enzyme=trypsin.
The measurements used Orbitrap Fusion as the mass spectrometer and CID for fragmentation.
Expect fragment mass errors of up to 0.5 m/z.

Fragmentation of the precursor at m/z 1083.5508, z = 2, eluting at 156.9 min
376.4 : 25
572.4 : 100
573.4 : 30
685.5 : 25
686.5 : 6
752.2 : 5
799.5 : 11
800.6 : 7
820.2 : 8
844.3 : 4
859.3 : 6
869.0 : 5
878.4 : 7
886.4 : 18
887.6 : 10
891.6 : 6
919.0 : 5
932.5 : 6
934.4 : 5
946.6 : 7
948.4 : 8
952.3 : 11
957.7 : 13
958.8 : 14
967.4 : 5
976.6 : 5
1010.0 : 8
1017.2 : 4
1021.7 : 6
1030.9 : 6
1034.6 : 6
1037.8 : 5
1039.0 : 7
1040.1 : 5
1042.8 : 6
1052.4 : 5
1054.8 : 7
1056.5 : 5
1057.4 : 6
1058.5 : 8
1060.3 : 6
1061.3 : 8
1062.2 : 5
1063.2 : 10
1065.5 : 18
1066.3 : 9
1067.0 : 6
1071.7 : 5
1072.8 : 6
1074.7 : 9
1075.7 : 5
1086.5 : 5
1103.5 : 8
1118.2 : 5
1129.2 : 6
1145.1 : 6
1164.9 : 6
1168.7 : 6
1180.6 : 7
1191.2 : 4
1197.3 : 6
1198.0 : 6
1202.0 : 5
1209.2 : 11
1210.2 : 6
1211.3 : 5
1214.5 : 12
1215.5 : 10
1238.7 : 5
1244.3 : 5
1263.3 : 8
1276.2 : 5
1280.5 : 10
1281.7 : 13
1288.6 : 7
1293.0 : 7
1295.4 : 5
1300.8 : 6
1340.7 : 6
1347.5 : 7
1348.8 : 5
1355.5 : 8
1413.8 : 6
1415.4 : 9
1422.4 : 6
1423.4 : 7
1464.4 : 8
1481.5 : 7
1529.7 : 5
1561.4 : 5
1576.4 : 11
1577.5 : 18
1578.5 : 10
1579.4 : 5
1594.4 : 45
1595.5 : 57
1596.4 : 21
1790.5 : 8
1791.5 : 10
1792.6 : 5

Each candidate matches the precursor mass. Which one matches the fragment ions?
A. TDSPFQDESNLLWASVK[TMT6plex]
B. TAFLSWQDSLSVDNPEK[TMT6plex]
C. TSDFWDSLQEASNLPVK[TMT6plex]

The peptide is TSDFWDSLQEASNLPVK[TMT6plex] (C).

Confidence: 99%
Matched peaks:
y1 376.4
y3 572.4
y3 isotope 573.4
y4 685.5
y4 isotope 686.5
b6 752.2
y5 799.5
y6 886.4
y6 isotope 887.6
b8-H2O 934.4
b8 952.3
y7 957.7
a9 1052.4
b9-NH3 1063.2
parent-H2O++ 1074.7
y8 1086.5
y9 1214.5
y9 isotope 1215.5
b11 1280.5
b13 1481.5
y12 1529.7
b14-NH3 1577.5
b14-NH3 isotope 1578.5
b14 1594.4